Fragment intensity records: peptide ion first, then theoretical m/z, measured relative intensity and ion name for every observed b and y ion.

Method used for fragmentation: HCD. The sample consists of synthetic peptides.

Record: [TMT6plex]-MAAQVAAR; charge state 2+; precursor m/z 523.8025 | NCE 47
175.119|100 y(1)
246.156|8 y(2)
317.193|6 y(3)
361.211|20 b(1)
416.262|4 y(4)
432.248|34 b(2)
503.285|51 b(3)
544.320|5 y(5)
615.357|9 y(6)
631.344|76 b(4)
686.394|16 y(7)
730.412|15 b(5)
801.449|8 b(6)

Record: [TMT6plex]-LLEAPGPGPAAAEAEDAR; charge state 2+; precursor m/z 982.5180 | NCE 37
175.119|12 y(1)
246.156|85 y(2)
343.254|57 b(1)
361.183|8 y(3)
456.338|35 b(2)
490.226|1 y(4)
500.738|2 y(10)(2+)
561.263|16 y(5)
577.775|4 y(12)(2+)
585.381|100 b(3)
606.286|2 y(13)(2+)
654.813|5 y(14)(2+)
656.418|54 b(4)
690.305|4 y(6)
753.471|3 b(5)
761.342|6 y(7)
810.492|11 b(6)
832.380|5 y(8)
903.417|2 y(9)
964.567|6 b(8)
1000.469|6 y(10)
1057.491|4 y(11)
1132.656|1 b(10)
1154.544|9 y(12)
1203.693|1 b(11)
1211.565|7 y(13)
1308.618|37 y(14)
1379.655|10 y(15)
1403.773|1 b(13)
1508.698|4 y(16)
1621.782|3 y(17)

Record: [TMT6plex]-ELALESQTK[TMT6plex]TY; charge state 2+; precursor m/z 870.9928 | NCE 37
359.213|62 b(1)
472.297|41 b(2)
543.334|100 b(3)
640.387|15 y(3)
656.418|34 b(4)
729.932|14 b(9)(2+)
741.434|23 y(4)
780.456|8 b(10)(2+)
785.461|42 b(5)
869.493|9 y(5)
872.493|15 b(6)
956.525|31 y(6)
1000.551|14 b(7)
1085.568|19 y(7)
1101.599|6 b(8)
1198.652|14 y(8)
1269.689|16 y(9)
1382.773|13 y(10)

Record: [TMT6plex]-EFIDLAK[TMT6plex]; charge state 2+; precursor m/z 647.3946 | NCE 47
359.213|100 b(1)
376.276|38 y(1)
447.313|23 y(2)
506.281|44 b(2)
560.397|20 y(3)
619.365|10 b(3)
675.424|8 y(4)
734.392|53 b(4)
788.508|2 y(5)
847.476|5 b(5)
918.513|1 b(6)
935.576|2 y(6)

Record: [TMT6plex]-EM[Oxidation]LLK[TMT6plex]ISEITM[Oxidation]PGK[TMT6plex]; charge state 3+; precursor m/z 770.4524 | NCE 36
265.679|5 y(3)(2+)
339.196|2 y(4)(2+)
359.213|15 b(1)
376.276|17 y(1)
433.297|7 y(2)
506.248|5 b(2)
530.350|100 y(3)
545.341|13 b(5)(2+)
601.883|13 b(6)(2+)
619.332|3 b(3)
645.399|10 b(7)(2+)
677.385|10 y(4)
709.920|32 b(8)(2+)
732.416|5 b(4)
766.462|20 b(9)(2+)
778.433|10 y(5)
789.470|2 y(10)(2+)
816.986|22 b(10)(2+)
846.013|3 y(11)(2+)
890.504|5 b(11)(2+)
891.517|7 y(6)
902.555|3 y(12)(2+)
976.072|2 y(13)(2+)
1020.560|3 y(7)
1107.592|7 y(8)
1220.676|3 y(9)

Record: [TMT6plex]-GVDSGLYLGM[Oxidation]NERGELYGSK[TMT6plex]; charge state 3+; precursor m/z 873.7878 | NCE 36
287.192|20 b(1)
376.276|59 y(1)
386.260|19 b(2)
463.308|16 y(2)
501.287|100 b(3)
520.329|41 y(3)
569.825|26 y(8)(2+)
588.319|14 b(4)
634.346|11 y(9)(2+)
645.341|18 b(5)
683.393|38 y(4)
691.367|18 y(10)(2+)
758.425|47 b(6)
796.477|32 y(5)
921.488|51 b(7)
925.519|12 y(6)
982.541|40 y(7)
1034.572|35 b(8)
1050.517|9 b(17)(2+)
1060.038|15 y(17)(2+)
1091.593|22 b(9)
1138.642|6 y(8)

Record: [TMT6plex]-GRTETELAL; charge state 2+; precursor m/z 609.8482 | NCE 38
132.102|26 y(1)
203.139|26 y(2)
337.195|14 b(4)(2+)
387.719|7 b(5)(2+)
443.293|1 b(2)
445.266|1 y(4)
452.240|100 b(6)(2+)
508.782|45 b(7)(2+)
544.301|28 b(8)(2+)
673.383|1 b(4)
774.431|2 b(5)
903.473|11 b(6)
1016.557|4 b(7)
1087.594|2 b(8)

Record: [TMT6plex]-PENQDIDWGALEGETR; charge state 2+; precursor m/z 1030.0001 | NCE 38
175.119|34 y(1)
276.167|59 y(2)
327.223|3 b(1)
456.266|29 b(2)
462.231|50 y(4)
570.308|16 b(3)
591.273|8 y(5)
698.367|13 b(4)
704.357|4 y(6)
813.394|64 b(5)
832.416|16 y(8)
926.478|14 b(6)
1018.495|100 y(9)
1041.505|55 b(7)
1133.522|8 y(10)
1227.584|4 b(8)
1246.606|23 y(11)
1284.606|7 b(9)
1355.643|7 b(10)
1361.633|5 y(12)

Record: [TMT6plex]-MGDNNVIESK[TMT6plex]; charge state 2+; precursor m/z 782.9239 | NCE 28
361.211|27 b(1)
376.276|16 y(1)
418.232|6 b(2)
463.308|59 y(2)
533.259|100 b(3)
592.350|28 y(3)
647.302|9 b(4)
705.434|32 y(4)
761.345|26 b(5)
804.503|10 y(5)
860.413|25 b(6)
918.546|7 y(6)
973.497|16 b(7)
1032.589|58 y(7)
1102.540|28 b(8)
1189.572|6 b(9)
1204.637|17 y(9)